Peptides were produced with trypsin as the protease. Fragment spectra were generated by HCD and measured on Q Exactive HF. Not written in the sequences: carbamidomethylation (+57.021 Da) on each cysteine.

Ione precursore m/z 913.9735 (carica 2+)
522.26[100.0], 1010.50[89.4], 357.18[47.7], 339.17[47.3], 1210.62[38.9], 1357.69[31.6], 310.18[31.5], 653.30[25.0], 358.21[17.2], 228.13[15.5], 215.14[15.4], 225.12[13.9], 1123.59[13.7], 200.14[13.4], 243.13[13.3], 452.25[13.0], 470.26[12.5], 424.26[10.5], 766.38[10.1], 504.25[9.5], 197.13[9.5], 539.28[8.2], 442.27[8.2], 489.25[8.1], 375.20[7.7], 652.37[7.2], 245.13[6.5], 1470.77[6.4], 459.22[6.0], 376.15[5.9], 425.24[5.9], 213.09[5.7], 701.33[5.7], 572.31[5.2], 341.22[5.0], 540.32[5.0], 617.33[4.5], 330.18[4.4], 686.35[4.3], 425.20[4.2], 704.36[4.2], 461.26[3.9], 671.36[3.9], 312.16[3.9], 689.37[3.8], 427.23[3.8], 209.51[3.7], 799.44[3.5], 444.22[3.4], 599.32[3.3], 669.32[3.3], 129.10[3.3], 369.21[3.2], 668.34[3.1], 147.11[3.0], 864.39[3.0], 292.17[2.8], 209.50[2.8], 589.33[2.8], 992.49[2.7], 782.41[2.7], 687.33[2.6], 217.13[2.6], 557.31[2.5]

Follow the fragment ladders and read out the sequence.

Precursor (2+) at m/z 913.9735: neutral mass 1825.932 Da.

y ions, from the C-terminus, starting at water plus a proton (19.018):
y1 147.11: +128.09 = K
y2 310.18: +163.07 = Y
y3 425.20: +115.02 = D
y4 522.26: +97.06 = P
y5 653.30: +131.04 = M
y6 766.38: +113.08 = L/I
y8 1010.50: +244.12 = tentatively F + P, or L/I + M, order unknown
y9 1123.59: +113.09 = L/I
y10 1210.62: +87.03 = S
y11 1357.69: +147.07 = F
y12 1470.77: +113.08 = L/I
The last y ion falls 356.17 short of MH+, which corresponds to a gap (residues unknown)

b series read N-terminus first; origin at a proton (1.007):
b2 243.13: +242.12 = tentatively E + L/I, or K + N, order unknown
b3 357.18: +114.05 = N
b4 470.26: +113.08 = L/I
b5 617.33: +147.07 = F
b6 704.36: +87.03 = S

Reading, N- to C-terminus: (242.12 Da)NLFSL(244.12 Da)LMPDYK (unresolved stretches are given as masses). Any L could be I.

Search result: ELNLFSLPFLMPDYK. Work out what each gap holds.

242.12: EL, 242.127 by calculation
244.12: PF, 244.121 by calculation
Peptide mass: 1825.932 Da (calculated).

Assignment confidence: 0.99
Fragment annotation:
  129.10 y1-H2O
  147.11 y1
  200.14 int(LN-CO)
  213.09 int(PD)
  215.14 a2
  217.13 int(PF-CO)
  225.12 b2-H2O
  228.13 int(LN)
  243.13 b2
  245.13 int(PF)
  292.17 y2-H2O
  310.18 y2
  339.17 b3-H2O
  341.22 int(LNL)
  357.18 b3
  358.21 int(LPF)
  375.20 int(NLF)
  376.15 int(PDY)
  425.20 y3
  442.27 a4
  452.25 b4-H2O
  470.26 b4
  489.25 int(PFLM)
  504.25 y4-H2O
  522.26 y4
  589.33 a5
  599.32 b5-H2O
  617.33 b5
  653.30 y5
  686.35 b6-H2O
  687.33 b6-NH3
  701.33 int(PFLMPD)
  704.36 b6
  766.38 y6
  799.44 b7-H2O
  992.49 y8-H2O
  1010.50 y8
  1123.59 y9
  1210.62 y10
  1357.69 y11
  1470.77 y12